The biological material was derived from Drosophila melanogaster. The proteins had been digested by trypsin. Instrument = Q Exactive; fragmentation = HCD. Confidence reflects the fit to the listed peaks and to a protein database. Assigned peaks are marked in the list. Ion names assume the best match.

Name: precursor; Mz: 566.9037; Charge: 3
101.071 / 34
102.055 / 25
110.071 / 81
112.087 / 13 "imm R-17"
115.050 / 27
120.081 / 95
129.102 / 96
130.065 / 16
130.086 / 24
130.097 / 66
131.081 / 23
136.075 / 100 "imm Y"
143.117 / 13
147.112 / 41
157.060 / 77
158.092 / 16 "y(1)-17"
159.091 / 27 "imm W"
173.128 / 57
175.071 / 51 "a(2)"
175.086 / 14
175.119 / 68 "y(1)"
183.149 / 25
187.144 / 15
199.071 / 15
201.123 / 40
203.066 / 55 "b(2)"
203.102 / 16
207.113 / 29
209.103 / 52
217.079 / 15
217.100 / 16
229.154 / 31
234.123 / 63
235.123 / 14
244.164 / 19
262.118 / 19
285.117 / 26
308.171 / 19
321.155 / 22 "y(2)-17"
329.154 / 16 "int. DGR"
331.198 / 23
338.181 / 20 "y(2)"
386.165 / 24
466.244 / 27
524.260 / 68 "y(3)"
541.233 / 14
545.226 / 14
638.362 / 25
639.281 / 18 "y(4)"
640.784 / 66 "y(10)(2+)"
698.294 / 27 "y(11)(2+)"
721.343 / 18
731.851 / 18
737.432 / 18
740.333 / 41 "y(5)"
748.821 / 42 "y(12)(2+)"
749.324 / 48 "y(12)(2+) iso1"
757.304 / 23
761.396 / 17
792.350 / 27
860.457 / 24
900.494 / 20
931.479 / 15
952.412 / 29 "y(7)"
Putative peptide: SDTDGRDPDTDWYR - firm
Mods: none
Elemental formula: C70H99N21O29
Calculated mass: 1697.6918 Da
Precursor mass error: -1.5 ppm
Share of listed intensity explained: 34%
Species: Drosophila melanogaster
Neutral mass: 1697.689 Da
Residues the ladder does not order: S1-D2, G5-D7, P8-D9